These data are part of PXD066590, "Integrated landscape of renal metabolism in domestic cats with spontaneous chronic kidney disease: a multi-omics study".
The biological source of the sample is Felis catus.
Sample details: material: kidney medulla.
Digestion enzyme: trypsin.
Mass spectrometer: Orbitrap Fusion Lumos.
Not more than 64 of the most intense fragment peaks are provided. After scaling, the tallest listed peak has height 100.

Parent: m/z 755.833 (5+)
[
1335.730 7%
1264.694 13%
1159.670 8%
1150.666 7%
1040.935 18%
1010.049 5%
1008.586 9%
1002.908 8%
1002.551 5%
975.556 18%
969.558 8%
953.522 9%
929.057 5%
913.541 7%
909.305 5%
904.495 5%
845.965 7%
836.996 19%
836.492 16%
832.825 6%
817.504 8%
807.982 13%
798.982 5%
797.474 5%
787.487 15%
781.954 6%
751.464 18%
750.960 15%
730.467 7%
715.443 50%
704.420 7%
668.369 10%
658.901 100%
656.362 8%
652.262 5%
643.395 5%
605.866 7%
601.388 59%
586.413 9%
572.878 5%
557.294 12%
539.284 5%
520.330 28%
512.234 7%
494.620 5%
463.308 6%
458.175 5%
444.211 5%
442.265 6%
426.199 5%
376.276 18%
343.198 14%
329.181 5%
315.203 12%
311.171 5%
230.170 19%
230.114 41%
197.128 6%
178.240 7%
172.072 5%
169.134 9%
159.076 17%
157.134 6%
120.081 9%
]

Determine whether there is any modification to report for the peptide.
Yes. What should be reported: a TMT 6/10/11-plex tag on K28 and a TMT 6/10/11-plex tag on K34.

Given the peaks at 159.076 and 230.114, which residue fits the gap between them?
The interval measures 71.038 and matches alanine (A), residue mass 71.037.

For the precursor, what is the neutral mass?
The expression (m/z − 1.00728) × 5 evaluates to 3774.129 Da.

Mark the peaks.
{"159.076": "b2", "169.134": "int. VP-CO", "172.072": "int. GN", "197.128": "int. VP", "230.114": "b3", "230.170": "cleaved tag", "315.203": "a4", "343.198": "b4", "376.276": "y1", "442.265": "b5", "463.308": "y2", "512.234": "int. PVGEE", "520.330": "y3", "539.284": "b6-H2O", "557.294": "b6", "572.878": "y7^2", "601.388": "y8^2", "643.395": "int. IDGK(+229.16)", "656.362": "b7", "658.901": "y9^2", "715.443": "y10^2", "730.467": "y5", "750.960": "y11^2", "751.464": "y11^2 isotope", "787.487": "y6", "798.982": "y12-H2O^2", "807.982": "y12^2", "836.492": "y13^2", "836.996": "y13^2 isotope"}

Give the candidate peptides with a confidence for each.
TGAIVDVPVGEELLGRVVDALGNAIDGK(+229.16)GPIGSK(+229.16) - confident, 99%

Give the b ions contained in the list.
b2, b3, b4, b5, b6 and b7.

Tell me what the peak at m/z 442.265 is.
The ion b5 gives the peak at m/z 442.265; it corresponds to the first 5 residues (TGAIV), charge 1+.

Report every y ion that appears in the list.
y1, y2, y3, y5, y6, y7, y8, y9, y10, y11, y12 and y13.